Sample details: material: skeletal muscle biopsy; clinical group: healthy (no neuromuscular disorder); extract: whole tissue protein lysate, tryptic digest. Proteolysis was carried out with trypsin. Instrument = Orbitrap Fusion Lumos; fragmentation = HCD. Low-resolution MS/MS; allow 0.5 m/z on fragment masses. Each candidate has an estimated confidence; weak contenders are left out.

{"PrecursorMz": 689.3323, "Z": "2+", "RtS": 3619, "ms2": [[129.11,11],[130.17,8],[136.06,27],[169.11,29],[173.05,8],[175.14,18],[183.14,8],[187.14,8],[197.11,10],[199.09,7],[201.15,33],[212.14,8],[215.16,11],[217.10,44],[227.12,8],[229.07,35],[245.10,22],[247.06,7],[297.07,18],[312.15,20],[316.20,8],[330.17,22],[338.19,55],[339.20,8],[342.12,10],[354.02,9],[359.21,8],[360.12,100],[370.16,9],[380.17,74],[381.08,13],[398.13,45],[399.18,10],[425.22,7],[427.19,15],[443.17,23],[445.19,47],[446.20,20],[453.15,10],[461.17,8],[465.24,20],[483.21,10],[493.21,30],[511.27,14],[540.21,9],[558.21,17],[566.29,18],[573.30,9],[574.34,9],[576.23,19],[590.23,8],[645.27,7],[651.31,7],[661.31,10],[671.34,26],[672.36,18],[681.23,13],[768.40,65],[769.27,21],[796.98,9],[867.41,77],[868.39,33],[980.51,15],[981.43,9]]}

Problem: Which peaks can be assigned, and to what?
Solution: 175.14 (y1 +R) | 338.19 (y2 +Y) | 453.15 (y3 +D) | 566.29 (y4 +I) | 681.23 (y5 +D) | 768.40 (y6 +S) | 867.41 (y7 +V) | 980.51 (y8 +L) | 169.11 (b2 +[-17.0265]-QG) | 297.07 (b3 +Q) | 398.13 (b4 +T) | 511.27 (b5 +L) | 425.22 (y7-H2O^2+) | 380.17 (b4-H2O) | 493.21 (b5-H2O) | 370.16 (a4) | 483.21 (a5) | 136.06 (Y immonium) | 399.18 (b4 iso1) | 769.27 (y6 iso1) | 868.39 (y7 iso1) | 981.43 (y8 iso1)

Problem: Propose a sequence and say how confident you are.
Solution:
1) [-17.0265]-QGQTLVSDIDYR, 0.90